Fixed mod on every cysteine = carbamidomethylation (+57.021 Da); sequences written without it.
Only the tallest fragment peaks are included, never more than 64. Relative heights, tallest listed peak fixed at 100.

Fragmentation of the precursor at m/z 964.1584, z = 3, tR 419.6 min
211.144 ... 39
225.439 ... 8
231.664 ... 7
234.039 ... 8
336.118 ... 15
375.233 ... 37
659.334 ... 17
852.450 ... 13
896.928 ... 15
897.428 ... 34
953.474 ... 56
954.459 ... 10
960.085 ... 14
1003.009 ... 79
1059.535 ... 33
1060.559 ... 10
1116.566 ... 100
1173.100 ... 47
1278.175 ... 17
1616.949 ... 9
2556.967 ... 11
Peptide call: GYDPLLNLVLDNAVENLRDFEDLSR (prob. 90%)
Calculated mass: 2889.4509 Da | Precursor error: +0.9 ppm | Matched intensity: 81% | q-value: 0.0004
Peak assignments: {"int(PL)": 211.144, "b3": 336.118, "y3": 375.233, "b6": 659.334, "y22+++": 852.450, "y15++": 896.928, "y16++": 953.474, "y17++": 1003.009, "y18++": 1059.535, "y19++": 1116.566, "y20++": 1173.100, "y22++": 1278.175}

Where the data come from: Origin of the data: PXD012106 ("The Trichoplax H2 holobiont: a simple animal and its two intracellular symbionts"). Taxon: Trichoplax sp. H2. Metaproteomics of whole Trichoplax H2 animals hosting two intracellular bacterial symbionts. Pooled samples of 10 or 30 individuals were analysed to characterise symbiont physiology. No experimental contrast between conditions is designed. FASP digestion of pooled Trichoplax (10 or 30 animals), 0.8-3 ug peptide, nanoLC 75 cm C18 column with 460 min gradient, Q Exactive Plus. Protease used: trypsin. Fragmented by HCD.